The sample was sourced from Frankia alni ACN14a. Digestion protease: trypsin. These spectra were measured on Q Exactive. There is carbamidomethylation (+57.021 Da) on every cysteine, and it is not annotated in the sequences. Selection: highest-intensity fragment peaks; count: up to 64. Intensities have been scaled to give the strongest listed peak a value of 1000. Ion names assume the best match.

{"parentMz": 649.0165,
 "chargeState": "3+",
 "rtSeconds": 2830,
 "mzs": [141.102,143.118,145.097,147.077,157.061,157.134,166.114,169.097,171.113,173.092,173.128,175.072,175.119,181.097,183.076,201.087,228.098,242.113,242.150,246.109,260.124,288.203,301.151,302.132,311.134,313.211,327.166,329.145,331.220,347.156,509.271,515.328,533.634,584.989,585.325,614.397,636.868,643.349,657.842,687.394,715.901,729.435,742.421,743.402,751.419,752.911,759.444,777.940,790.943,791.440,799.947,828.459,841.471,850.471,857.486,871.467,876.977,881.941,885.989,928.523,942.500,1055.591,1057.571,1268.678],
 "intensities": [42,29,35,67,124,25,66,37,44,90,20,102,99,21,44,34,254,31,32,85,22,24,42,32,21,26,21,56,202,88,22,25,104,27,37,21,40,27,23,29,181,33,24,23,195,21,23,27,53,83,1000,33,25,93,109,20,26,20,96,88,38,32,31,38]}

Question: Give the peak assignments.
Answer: int. PA-28 141.102, int. AT-28 145.097, a2 147.077, b2-18 157.061, y2(2+) 166.114, int. PA 169.097, int. AT 173.092, b2 175.072, y1 175.119, int. AE-18 183.076, int. AE 201.087, b3-18 228.098, int. SAT-18 242.113, b3 246.109, int. SAT 260.124, y2-18 313.211, int. TPAG 327.166, b4-18 329.145, y2 331.220, b4 347.156, y11(2+) 636.868, y12(2+) 687.394, y13(2+) 715.901, y6-17 742.421, y14(2+) 751.419, y6 759.444, y15-18(2+) 790.943, y15-17(2+) 791.440, y15(2+) 799.947, y16-18(2+) 841.471, y16(2+) 850.471, y7-17 871.467, y17(2+) 885.989, y8-17 942.500, y9-17 1055.591

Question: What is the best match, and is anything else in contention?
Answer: SSATPAGTTVLAETVLDRR (99%)
Another precursor seems to contribute: GLAEAGADVVLGAR, charge 2, m/z 649.86; its peaks: b2 171.113, b3 242.150, y5 515.328, y6 614.397, y9 857.486, y10 928.523, y11 1057.571